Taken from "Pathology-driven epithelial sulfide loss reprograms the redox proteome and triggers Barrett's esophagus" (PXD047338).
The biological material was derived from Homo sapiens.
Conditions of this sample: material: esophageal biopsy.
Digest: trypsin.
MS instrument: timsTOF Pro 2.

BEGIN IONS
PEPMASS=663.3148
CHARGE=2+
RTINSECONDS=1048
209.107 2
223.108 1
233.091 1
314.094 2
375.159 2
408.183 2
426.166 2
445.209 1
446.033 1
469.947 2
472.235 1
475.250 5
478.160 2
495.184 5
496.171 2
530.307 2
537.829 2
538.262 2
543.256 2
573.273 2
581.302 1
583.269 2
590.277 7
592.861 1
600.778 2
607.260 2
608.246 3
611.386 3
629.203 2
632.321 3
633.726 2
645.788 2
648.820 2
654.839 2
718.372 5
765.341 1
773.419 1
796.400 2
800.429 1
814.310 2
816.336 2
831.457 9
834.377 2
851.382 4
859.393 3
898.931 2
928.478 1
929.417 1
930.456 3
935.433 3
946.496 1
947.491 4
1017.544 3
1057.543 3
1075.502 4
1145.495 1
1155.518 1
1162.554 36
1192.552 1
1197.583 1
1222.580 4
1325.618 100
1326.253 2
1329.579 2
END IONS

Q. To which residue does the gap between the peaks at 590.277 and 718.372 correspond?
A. Here the gap is 128.095, a match for lysine (K) with its residue mass of 128.095.

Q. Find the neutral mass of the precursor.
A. It comes to 1324.615 Da, via (m/z − 1.00728) × 2.

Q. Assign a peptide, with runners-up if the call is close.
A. YSEDLKDAQEK
Estimated confidence: secure

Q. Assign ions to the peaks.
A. precursor at 1325.62, y10 at 1162.55, y7 at 831.46, y5 at 590.28, y6 at 718.37, y4 at 475.25, b7 at 851.38, b5 at 608.25, y9 2+ at 538.26, y10-NH3 2+ at 573.27, b2-H2O at 233.09, a2 at 223.11, y8 at 946.50, y8-H2O at 928.48

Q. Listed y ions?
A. y4, y5, y6, y7, y8, y9 and y10.